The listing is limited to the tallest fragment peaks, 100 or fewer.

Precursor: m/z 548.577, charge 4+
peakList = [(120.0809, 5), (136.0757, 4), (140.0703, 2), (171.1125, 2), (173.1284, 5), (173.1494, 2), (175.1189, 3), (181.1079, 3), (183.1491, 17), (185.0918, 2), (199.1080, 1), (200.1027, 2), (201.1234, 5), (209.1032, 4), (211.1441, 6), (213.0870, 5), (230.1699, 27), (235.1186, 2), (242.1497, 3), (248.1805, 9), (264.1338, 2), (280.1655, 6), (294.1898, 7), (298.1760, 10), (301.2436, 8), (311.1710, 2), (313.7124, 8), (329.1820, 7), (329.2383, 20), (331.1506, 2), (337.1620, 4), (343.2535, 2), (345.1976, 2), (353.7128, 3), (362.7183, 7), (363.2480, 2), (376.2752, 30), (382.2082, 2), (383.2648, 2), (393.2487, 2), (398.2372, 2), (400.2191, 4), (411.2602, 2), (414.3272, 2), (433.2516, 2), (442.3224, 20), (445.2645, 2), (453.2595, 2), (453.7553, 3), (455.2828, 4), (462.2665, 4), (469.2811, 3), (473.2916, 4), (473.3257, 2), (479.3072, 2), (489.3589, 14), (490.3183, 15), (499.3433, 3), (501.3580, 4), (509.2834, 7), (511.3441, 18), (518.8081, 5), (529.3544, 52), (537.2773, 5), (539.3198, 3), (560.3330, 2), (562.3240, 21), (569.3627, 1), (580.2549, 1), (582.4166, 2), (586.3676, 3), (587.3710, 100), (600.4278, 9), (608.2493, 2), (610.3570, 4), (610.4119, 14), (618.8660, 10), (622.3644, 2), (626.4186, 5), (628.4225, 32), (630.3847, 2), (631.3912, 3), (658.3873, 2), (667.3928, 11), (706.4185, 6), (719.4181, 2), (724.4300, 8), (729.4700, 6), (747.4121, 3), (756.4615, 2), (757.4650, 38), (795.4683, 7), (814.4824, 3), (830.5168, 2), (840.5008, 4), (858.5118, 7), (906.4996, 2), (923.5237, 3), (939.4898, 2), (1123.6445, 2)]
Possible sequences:
1. [TMT6plex]-VLSVETPLSIQAHPNK[TMT6plex], 99%
Formula: C93[13C]8H169N23[15N]2O28
Calculated monoisotopic mass: 2190.2778 Da
Share of listed intensity explained: 82%
Cleavages seen: 15 of 15
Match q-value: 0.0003
Source protein: Mannose-6-phosphate isomerase (MPI, P34949)
Protein positions: 100-115
Observed mass: 2190.279 Da
Order taken from the database: none
Peak assignments: y1 376.2752, y2 490.3183, y3 587.3710, y3(2+) 294.1898, y4 724.4300, y4(2+) 362.7183, y4(3+) 242.1497, y5 795.4683, y5(2+) 398.2372, y6 923.5237, y6(2+) 462.2665, y7(2+) 518.8081, y8 1123.6445, y8(2+) 562.3240, y9(2+) 618.8660, y10(2+) 667.3928, y10(3+) 445.2645, b1 329.2383, b2 442.3224, b3 529.3544, b4 628.4225, b5 757.4650, b6 858.5118, y2-NH3 473.2916, y3-H2O 569.3627, y4-H2O 706.4185, y6-NH3 906.4996, y6-NH3(2+) 453.7553, y9-NH3(2+) 610.3570, y10-H2O(2+) 658.3873, b3-H2O 511.3441, b4-H2O 610.4119, b6-H2O 840.5008, a1 301.2436, a2 414.3272, a3 501.3580, a4 600.4278, a5 729.4700, a6 830.5168, int(TP-CO) 171.1125, int(LS-CO) 173.1284, int(AH-CO) 181.1079, int(PL-CO) 183.1491, int(TP) 199.1080, int(QA) 200.1027, int(LS) 201.1234, int(AH) 209.1032, int(PL) 211.1441, int(HP) 235.1186, int(PLS-H2O) 280.1655, int(PLS) 298.1760, int(SIQ-H2O) 311.1710, int(SIQ) 329.1820, int(QAH) 337.1620, int(SIQA) 400.2191, int(PLSI) 411.2602, int(PLSIQ) 539.3198, tag ion 230.1699

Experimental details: The sample was sourced from Homo sapiens. Recorded for this sample: material: lung tissue; clinical group: never-smoker lung adenocarcinoma without EGFR or ALK alteration; extract: tryptic peptides, high-pH reversed-phase fraction, global proteome; fraction: 10. The enzyme used for digestion was trypsin. The peptide ions were fragmented by HCD; the mass spectrometer was Q Exactive.